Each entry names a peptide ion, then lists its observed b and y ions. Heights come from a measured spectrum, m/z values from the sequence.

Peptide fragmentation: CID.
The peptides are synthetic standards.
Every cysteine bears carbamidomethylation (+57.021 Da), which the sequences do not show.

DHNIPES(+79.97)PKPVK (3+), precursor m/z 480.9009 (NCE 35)
147.113; 19% "y1"
236.168; 14% "y4^2"
253.093; 100% "b2"
284.694; 38% "y5^2"
343.234; 24% "y3"
353.661; 5% "b6^2"
367.136; 57% "b3"
368.194; 24% "y6^2"
432.715; 33% "y7^2"
437.161; 62% "b7^2"
537.783; 33% "y9^2"
549.734; 5% "b9^2"
568.382; 10% "y5"
577.273; 5% "b5"
594.805; 33% "y10^2"
647.795; 48% "b11^2"
706.315; 5% "b6"
735.380; 10% "y6"
864.423; 5% "y7"
961.475; 24% "y8"

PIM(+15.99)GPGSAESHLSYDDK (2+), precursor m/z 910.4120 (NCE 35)
262.140; 6% "y2"
358.180; 16% "b3"
377.167; 13% "y3"
415.201; 6% "b4"
540.230; 16% "y4"
597.285; 3% "b12^2"
626.278; 3% "y11^2"
627.262; 55% "y5"
640.801; 3% "b13^2"
656.307; 6% "b7"
703.315; 13% "y13^2"
722.332; 3% "b14^2"
727.344; 6% "b8"
731.826; 13% "y14^2"
740.346; 29% "y6"
779.846; 42% "b15^2"
805.344; 100% "y15^2"
837.359; 68% "b16^2"
856.387; 23% "b9"
861.886; 10% "y16^2"
877.405; 29% "y7"
943.419; 3% "b10"
964.437; 35% "y8"
1080.478; 19% "b11"
1093.480; 23% "y9"
1164.517; 23% "y10"
1193.562; 39% "b12"
1251.549; 13% "y11"
1280.594; 16% "b13"
1308.570; 6% "y12"
1405.623; 35% "y13"
1443.657; 13% "b14"
1462.645; 52% "y14"
1558.684; 26% "b15"
1609.680; 3% "y15"
1673.711; 3% "b16"

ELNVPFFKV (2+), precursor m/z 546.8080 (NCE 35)
243.134; 3% "b2"
246.181; 9% "y2"
319.189; 2% "y5^2"
357.177; 4% "b3"
393.250; 6% "y3"
456.245; 12% "b4"
488.269; 7% "b8^2"
540.318; 2% "y4"
637.371; 100% "y5"
700.366; 1% "b6"
736.439; 4% "y6"
847.435; 8% "b7"
850.482; 9% "y7"
975.530; 3% "b8"

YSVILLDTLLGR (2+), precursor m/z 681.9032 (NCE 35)
232.140; 33% "y2"
251.103; 3% "b2"
345.224; 35% "y3"
350.171; 12% "b3"
458.309; 20% "y4"
463.255; 23% "b4"
507.321; 2% "y9^2"
556.856; 7% "y10^2"
559.356; 32% "y5"
576.339; 27% "b5"
674.383; 80% "y6"
689.423; 4% "b6"
787.467; 100% "y7"
804.450; 14% "b7"
900.551; 83% "y8"
905.498; 13% "b8"
1013.635; 40% "y9"
1018.582; 19% "b9"
1112.704; 9% "y10"
1131.666; 33% "b10"
1188.688; 4% "b11"
1199.736; 2% "y11"